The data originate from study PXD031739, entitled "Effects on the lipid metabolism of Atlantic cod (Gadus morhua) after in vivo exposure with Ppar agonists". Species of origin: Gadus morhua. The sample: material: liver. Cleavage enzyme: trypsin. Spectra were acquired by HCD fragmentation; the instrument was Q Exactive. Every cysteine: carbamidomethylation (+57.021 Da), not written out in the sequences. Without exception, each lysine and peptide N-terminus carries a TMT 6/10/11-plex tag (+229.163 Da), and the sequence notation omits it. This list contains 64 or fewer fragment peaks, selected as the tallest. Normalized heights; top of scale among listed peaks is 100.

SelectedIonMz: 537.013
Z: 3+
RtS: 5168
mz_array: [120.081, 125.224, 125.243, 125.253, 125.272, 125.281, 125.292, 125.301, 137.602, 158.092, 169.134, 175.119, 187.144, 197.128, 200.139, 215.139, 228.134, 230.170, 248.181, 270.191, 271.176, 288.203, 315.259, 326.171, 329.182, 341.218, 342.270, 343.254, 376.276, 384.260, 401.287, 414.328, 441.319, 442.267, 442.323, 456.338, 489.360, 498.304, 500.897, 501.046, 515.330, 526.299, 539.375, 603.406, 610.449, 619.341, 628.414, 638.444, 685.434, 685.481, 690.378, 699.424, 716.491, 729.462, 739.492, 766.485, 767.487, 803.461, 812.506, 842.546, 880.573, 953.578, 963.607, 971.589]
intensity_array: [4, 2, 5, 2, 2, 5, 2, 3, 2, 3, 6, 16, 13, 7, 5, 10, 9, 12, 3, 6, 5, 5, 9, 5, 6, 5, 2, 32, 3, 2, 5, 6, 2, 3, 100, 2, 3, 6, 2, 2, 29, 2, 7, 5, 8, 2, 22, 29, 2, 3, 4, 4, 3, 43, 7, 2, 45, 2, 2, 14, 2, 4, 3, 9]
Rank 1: IVPVEITINLLR
Confidence in the match: 99%
Chemical formula: C72[13C]4H134N17[15N]O19 | Calculated monoisotopic mass: 1608.0177 Da | Cleavages seen: 11 of 11 | Precursor neutral mass: 1608.017 Da | Residues whose order the peaks leave open: none
Interpreted peaks: {"y1-NH3": 158.092, "internal VP-CO": 169.134, "y1": 175.119, "internal IT-CO": 187.144, "internal VP": 197.128, "internal IN-CO": 200.139, "internal IT": 215.139, "internal IN": 228.134, "whole tag": 230.170, "y2-H2O": 270.191, "y2-NH3": 271.176, "y2": 288.203, "a1": 315.259, "internal PVE": 326.171, "internal TIN": 329.182, "internal INL": 341.218, "b1": 343.254, "y3-NH3": 384.260, "y3": 401.287, "a2": 414.328, "internal ITIN": 442.267, "b2": 442.323, "y4-NH3": 498.304, "y4": 515.330, "b3": 539.375, "a4": 610.449, "y5": 628.414, "b4": 638.444, "y6": 729.462, "a5": 739.492, "b5": 767.487, "y7": 842.546, "b6": 880.573, "y8-H2O": 953.578, "b7-H2O": 963.607, "y8": 971.589}